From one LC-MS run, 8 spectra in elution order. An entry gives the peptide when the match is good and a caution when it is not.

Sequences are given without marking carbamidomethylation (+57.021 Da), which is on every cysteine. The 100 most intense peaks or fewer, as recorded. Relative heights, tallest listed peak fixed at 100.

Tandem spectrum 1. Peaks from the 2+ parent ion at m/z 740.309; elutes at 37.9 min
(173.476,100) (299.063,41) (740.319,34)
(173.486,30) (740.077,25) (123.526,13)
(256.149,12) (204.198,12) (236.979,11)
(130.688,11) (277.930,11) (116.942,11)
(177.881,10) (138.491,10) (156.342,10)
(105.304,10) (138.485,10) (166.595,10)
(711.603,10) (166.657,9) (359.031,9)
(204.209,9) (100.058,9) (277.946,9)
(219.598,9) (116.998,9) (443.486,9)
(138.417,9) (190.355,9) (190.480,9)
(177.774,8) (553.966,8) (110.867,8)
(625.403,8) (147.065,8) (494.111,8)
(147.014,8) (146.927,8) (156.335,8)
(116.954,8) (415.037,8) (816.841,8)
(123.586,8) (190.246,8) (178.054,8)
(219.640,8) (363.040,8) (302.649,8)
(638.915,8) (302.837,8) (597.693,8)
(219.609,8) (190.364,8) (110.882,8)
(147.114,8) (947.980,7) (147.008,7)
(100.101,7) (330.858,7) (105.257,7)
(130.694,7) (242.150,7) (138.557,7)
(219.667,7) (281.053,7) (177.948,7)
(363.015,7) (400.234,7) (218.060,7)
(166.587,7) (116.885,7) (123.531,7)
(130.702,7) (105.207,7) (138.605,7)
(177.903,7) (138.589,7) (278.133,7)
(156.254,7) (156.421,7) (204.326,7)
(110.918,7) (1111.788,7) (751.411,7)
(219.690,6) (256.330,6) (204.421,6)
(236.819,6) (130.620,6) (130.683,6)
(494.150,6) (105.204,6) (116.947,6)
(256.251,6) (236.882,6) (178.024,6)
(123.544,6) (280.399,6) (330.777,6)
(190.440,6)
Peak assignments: no assignments
Candidate peptides: none found

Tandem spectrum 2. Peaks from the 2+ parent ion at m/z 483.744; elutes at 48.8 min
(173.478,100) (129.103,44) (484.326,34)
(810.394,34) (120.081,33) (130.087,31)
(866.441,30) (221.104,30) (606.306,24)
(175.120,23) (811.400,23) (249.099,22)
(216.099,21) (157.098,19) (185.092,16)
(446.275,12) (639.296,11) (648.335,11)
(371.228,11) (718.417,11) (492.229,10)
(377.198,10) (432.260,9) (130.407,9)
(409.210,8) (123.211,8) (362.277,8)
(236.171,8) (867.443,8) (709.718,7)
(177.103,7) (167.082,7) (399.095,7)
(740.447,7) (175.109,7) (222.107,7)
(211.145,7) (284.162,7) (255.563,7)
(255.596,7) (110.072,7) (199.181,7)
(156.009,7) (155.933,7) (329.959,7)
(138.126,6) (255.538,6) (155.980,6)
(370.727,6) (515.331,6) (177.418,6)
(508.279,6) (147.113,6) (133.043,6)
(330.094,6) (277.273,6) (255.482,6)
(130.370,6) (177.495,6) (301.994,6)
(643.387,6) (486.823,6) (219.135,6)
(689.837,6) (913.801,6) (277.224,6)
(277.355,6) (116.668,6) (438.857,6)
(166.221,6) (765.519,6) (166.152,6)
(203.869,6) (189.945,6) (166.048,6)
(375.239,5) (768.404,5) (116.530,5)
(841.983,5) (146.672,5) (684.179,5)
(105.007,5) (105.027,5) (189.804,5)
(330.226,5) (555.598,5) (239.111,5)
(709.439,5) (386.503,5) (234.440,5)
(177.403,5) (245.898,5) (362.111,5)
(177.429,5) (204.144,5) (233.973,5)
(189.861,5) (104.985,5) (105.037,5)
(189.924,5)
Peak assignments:
175.120: y1
375.239: y3
446.275: y4
606.306: y5
810.394: y7
157.098: b2
129.103: a2
120.081: Imm-F
133.043: Imm-C(cam)
811.400: y7 iso1
Candidate peptides: {"GVGFCAVTR": "moderate"}

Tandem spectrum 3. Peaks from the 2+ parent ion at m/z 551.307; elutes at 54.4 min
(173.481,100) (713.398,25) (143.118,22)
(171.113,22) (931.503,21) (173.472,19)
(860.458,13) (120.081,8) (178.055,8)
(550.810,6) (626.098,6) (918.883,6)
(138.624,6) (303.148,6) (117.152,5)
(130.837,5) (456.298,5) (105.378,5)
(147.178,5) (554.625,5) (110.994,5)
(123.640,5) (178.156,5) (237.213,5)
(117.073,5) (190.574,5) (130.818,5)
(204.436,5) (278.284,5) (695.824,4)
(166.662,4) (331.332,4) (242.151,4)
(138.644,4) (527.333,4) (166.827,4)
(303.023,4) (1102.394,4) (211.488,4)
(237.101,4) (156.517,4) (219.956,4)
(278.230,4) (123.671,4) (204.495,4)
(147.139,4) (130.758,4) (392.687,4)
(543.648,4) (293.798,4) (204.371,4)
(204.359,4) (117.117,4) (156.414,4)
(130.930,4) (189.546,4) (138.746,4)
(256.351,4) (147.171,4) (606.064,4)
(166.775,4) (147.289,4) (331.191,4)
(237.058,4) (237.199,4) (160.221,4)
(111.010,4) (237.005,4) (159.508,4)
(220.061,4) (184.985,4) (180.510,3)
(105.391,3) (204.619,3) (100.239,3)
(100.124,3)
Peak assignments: no assignments
Candidate peptides: none found

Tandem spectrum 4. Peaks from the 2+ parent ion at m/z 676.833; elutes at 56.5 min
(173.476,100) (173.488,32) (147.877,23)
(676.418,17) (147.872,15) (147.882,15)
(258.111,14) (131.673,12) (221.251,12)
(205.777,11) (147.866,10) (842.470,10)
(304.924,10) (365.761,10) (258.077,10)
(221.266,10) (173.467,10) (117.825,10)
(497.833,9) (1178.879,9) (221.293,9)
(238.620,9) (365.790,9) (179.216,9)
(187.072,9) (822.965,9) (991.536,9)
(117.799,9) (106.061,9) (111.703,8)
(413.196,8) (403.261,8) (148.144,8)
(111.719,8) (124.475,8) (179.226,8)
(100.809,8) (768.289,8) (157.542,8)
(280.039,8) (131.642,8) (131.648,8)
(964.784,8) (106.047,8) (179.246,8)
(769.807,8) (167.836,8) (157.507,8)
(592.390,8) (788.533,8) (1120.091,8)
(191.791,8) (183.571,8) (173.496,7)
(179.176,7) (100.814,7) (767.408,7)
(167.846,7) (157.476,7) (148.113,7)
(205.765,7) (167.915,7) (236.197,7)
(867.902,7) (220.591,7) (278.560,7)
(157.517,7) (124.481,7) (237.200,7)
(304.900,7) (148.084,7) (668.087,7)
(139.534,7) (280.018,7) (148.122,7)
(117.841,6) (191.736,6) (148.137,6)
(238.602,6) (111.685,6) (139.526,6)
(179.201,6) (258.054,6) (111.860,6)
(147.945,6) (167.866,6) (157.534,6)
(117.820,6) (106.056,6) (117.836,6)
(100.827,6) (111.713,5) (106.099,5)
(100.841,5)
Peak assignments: no assignments
Candidate peptides: unknown

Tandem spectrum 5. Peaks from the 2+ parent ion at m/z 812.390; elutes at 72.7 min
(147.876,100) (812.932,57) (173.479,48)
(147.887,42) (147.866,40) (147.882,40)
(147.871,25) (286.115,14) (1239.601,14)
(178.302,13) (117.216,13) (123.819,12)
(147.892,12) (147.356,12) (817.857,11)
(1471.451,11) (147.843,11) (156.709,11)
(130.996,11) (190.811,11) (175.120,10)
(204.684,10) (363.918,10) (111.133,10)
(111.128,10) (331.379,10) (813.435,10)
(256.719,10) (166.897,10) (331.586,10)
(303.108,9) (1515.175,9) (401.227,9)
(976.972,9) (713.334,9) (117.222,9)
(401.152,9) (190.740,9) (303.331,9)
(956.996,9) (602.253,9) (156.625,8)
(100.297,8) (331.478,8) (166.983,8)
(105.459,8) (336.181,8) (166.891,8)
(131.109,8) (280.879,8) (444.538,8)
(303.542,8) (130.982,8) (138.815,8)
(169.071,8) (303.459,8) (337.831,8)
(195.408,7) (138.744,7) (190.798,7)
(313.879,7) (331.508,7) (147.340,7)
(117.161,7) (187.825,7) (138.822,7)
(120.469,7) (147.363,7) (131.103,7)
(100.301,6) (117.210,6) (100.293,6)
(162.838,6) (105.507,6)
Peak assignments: no assignments
Candidate peptides: no confident match

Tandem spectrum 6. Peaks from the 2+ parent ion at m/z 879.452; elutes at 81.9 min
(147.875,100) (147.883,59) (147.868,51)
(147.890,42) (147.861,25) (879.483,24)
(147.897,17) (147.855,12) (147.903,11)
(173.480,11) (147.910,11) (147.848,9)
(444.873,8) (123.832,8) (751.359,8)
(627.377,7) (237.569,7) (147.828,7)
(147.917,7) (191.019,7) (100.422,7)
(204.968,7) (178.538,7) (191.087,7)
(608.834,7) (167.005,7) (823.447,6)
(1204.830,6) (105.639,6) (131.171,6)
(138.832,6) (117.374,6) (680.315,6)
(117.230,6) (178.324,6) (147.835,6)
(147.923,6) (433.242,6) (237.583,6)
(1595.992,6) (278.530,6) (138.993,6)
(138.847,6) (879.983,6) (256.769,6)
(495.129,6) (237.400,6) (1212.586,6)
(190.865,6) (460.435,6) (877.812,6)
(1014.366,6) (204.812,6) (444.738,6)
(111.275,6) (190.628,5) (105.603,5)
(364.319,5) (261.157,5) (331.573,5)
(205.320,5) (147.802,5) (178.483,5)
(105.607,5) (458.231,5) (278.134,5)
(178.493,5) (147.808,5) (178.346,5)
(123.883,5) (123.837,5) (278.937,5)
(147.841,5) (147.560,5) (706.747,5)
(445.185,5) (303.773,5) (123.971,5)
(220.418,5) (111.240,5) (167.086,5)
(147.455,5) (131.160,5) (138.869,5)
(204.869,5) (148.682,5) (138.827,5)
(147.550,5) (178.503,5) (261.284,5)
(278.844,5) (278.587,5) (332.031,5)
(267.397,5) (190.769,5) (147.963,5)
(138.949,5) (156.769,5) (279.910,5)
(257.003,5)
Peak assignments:
261.157: y2
433.242: y4
680.315: b6
751.359: b7
1212.586: b11
Candidate peptides: {"[Gln->pyro-Glu]-QVFGQHAYNIAITANK": "strong"}

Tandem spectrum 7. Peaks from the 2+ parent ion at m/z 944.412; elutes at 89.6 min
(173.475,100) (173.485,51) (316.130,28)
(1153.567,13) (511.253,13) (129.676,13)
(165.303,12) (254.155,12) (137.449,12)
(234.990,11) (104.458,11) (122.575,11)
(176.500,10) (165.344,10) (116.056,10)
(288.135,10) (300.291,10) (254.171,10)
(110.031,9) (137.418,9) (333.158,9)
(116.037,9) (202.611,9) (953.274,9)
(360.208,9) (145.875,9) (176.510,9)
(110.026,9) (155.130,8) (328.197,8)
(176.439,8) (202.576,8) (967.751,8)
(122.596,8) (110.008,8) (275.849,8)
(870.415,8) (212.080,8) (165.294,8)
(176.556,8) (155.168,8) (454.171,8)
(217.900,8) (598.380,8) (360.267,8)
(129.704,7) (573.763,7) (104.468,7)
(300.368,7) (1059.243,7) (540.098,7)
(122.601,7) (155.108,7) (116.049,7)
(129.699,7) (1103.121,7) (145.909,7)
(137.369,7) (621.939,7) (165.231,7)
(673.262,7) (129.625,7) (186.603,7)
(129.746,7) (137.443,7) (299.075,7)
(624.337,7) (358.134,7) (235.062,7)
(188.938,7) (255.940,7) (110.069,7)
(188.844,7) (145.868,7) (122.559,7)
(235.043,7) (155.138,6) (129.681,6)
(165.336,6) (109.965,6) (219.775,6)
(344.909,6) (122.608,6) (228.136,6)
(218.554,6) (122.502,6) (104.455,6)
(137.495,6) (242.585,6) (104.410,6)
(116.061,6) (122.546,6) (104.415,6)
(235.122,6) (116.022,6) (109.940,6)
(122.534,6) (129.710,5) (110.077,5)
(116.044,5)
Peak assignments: no assignments
Candidate peptides: not identified

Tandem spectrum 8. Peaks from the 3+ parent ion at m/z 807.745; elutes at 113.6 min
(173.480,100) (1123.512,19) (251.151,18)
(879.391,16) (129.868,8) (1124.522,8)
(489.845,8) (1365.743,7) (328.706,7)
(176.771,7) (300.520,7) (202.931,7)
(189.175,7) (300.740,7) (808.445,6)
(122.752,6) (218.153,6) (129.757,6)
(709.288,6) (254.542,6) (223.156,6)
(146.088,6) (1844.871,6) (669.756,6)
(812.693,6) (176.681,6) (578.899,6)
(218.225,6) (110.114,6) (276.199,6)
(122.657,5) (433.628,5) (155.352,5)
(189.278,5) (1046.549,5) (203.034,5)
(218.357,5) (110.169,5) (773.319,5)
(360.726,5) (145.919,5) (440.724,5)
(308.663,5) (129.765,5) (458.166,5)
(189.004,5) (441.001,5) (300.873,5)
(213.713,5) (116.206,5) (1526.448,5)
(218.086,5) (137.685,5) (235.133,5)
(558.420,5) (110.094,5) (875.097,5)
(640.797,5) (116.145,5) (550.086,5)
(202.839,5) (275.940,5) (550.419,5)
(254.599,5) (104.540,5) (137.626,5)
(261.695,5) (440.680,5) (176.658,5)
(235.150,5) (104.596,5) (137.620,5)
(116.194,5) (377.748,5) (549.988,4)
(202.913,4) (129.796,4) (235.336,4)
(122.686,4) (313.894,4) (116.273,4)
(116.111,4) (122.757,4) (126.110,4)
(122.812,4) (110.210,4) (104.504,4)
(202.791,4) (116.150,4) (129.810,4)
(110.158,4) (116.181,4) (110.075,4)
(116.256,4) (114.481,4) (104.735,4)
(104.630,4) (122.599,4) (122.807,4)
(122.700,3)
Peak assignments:
218.153: y2
709.288: y6
879.391: y8
1123.512: y10
1124.522: y10 iso1
Candidate peptides: {"LGLTQGVLNGMTLPFAVCDTDAK": "weak"}

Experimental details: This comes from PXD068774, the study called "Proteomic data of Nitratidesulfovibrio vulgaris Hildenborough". In terms of species, the sample is from Nitratidesulfovibrio vulgaris str. Hildenborough. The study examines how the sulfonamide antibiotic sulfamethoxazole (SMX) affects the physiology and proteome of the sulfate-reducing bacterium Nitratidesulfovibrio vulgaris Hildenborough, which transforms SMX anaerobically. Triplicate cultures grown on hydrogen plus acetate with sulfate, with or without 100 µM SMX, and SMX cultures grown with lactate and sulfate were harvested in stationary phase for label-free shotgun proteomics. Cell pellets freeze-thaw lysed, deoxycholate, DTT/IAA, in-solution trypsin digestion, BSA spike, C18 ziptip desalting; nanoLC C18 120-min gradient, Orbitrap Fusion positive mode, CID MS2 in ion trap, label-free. Recorded for this sample: strain: Hildenborough DSM 644; material: whole cell pellet; treatment: no sulfamethoxazole; dose: 0 µM; medium: hydrogen, acetate, sulfate; time: day 31, late stationary phase; extract: tryptic digest of crude extract. The protein sample was treated with trypsin for digestion. Measured on Orbitrap Fusion (HCD).